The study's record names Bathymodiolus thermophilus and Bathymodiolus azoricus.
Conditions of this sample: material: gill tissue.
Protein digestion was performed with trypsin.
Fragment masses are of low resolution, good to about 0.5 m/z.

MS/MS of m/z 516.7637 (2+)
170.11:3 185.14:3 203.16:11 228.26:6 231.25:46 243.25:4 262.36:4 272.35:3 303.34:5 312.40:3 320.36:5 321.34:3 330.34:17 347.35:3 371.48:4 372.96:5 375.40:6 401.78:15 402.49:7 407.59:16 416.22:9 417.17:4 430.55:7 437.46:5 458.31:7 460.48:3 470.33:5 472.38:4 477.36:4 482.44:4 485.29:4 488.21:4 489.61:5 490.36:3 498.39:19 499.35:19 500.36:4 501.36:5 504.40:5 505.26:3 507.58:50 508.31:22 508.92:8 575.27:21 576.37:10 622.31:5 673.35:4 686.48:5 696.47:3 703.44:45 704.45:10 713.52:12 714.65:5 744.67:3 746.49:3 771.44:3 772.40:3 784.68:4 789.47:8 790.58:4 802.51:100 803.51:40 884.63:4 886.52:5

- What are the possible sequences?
  TEVQAEIDK 0.99

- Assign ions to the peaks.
  a2 = 203.16, b2 = 231.25, y2 = 262.36, b3 = 330.34, y3 = 375.40, y7++ = 401.78, b4 = 458.31, y4 = 504.40, prec-H2O++ = 507.58, y5 = 575.27, y5 isotope = 576.37, y6-NH3 = 686.48, y6 = 703.44, y6 isotope = 704.45, b7 = 771.44, y7 = 802.51, y7 isotope = 803.51, b8 = 886.52

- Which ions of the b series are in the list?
  b2, b3, b4, b7 and b8.

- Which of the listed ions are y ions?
  y2, y3, y4, y5, y6 and y7.

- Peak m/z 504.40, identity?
  The ion at m/z 504.40 is y4, corresponding to the last 4 residues (EIDK), charge 1+.

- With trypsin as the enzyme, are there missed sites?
  The peptide contains none.